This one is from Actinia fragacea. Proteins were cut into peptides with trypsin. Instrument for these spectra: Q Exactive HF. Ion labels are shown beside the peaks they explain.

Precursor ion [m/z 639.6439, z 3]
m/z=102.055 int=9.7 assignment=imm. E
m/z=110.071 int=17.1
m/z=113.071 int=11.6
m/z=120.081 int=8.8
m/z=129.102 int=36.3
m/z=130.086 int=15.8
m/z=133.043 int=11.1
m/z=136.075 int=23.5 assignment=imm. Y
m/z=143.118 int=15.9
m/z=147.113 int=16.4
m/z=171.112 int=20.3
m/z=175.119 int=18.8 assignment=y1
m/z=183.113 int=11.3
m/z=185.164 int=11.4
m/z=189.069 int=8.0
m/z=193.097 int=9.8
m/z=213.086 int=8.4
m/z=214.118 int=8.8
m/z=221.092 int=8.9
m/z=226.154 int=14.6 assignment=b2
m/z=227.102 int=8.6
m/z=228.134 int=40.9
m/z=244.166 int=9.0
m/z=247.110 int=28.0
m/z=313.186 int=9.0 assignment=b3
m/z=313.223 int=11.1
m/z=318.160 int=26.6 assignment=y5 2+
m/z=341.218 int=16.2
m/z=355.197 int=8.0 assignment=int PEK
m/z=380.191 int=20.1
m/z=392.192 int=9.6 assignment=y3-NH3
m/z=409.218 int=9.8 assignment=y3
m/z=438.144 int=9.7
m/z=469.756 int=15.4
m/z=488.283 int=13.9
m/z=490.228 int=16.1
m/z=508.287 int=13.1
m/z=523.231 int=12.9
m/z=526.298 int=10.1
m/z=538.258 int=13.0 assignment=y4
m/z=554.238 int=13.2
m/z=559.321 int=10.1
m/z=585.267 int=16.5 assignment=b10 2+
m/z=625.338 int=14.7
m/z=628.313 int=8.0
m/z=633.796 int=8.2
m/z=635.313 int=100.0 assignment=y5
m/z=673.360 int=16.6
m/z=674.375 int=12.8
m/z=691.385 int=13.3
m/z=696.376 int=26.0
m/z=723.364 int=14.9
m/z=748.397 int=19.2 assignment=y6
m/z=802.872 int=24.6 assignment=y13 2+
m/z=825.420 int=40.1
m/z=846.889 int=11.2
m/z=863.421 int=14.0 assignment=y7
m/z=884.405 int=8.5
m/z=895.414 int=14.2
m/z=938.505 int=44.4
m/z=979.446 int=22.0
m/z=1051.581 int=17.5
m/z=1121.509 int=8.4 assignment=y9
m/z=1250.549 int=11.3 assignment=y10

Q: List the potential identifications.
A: KPSPEKEEEDLPEYAR
Assignment confidence: very high
Competing matches: none close

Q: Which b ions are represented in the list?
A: b2, b3 and b10.

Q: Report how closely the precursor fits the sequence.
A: The computed m/z is 639.6461; the error is therefore -3.4 ppm.

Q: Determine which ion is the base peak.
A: m/z 635.313 is due to y5, that is, the last 5 residues (PEYAR), charge 1+.

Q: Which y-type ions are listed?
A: y1, y3, y4, y5, y6, y7, y9, y10 and y13.